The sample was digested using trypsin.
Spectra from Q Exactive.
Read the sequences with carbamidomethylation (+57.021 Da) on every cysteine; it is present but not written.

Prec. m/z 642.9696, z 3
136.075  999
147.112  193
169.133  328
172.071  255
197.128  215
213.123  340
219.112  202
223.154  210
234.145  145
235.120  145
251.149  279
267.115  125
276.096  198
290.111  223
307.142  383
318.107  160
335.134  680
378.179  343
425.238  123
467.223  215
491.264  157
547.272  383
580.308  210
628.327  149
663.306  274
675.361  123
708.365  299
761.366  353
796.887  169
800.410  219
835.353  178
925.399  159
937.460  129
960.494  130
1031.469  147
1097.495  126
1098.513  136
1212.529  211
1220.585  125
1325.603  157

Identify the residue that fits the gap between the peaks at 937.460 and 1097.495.
Difference 160.035, in line with cysteine (C) with carbamidomethylation (residue mass 160.031).

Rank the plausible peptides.
NGYAPVLDCHTAHIACK
Confidence: confident

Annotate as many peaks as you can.
- Imm-Y, 136.075
- b3, 335.134
- y2, 307.142
- y13²⁺, 761.366
- y3, 378.179
- PV-CO internal, 169.133
- HI internal, 251.149
- y11²⁺, 663.306
- b2, 172.071
- y7, 800.410
- PV internal, 197.128
- y10, 1212.529
- HI-CO internal, 223.154
- y1, 147.112
- y14²⁺, 796.887
- b3-NH3, 318.107
- y4, 491.264
- y11, 1325.603
- y5, 628.327
- y8, 937.460
- y9, 1097.495
- PVLD internal, 425.238

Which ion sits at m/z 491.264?
m/z 491.264 is assigned as y4, that is, the last 4 residues (IACK), charge 1+.

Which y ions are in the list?
y1, y2, y3, y4, y5, y7, y8, y9, y10, y11, y13 and y14.

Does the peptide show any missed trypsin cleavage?
Zero missed sites.

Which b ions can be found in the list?
b2 and b3.